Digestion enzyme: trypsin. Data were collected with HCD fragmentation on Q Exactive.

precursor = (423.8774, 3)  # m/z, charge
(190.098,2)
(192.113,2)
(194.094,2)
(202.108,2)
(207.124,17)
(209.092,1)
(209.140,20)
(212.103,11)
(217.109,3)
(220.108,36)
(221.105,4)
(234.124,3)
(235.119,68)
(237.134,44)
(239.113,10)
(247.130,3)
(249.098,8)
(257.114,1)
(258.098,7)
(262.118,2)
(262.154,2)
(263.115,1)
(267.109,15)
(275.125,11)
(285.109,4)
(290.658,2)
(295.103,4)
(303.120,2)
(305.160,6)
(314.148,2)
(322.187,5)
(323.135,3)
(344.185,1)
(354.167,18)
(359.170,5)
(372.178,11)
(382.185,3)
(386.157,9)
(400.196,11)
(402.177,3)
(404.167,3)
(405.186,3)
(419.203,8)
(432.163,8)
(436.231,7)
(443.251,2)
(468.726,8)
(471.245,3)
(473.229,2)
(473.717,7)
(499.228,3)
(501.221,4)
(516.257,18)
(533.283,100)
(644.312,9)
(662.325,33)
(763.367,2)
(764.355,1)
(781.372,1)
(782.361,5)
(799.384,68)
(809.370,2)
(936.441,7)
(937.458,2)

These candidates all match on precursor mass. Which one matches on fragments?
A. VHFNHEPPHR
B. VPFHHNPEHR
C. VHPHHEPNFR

C

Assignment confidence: 90%
Assignments: 322.187 (y2) | 436.231 (y3) | 533.283 (y4) | 662.325 (y5) | 799.384 (y6) | 400.196 (y6²⁺) | 936.441 (y7) | 468.726 (y7²⁺) | 237.134 (b2) | 471.245 (b4) | 305.160 (y2-NH3) | 419.203 (y3-NH3) | 516.257 (y4-NH3) | 644.312 (y5-H2O) | 781.372 (y6-H2O) | 782.361 (y6-NH3) | 209.140 (a2) | 443.251 (a4) | 207.124 (int HP-CO) | 212.103 (int PN) | 234.124 (int NF-CO) | 235.119 (int HP) | 239.113 (int HE-CO) | 247.130 (int HH-CO) | 249.098 (int HE-H2O) | 262.118 (int NF) | 267.109 (int HE) | 275.125 (int HH) | 359.170 (int PNF) | 372.178 (int HPH) | 386.157 (int HHE-H2O) | 404.167 (int HHE) | 501.221 (int PHHE)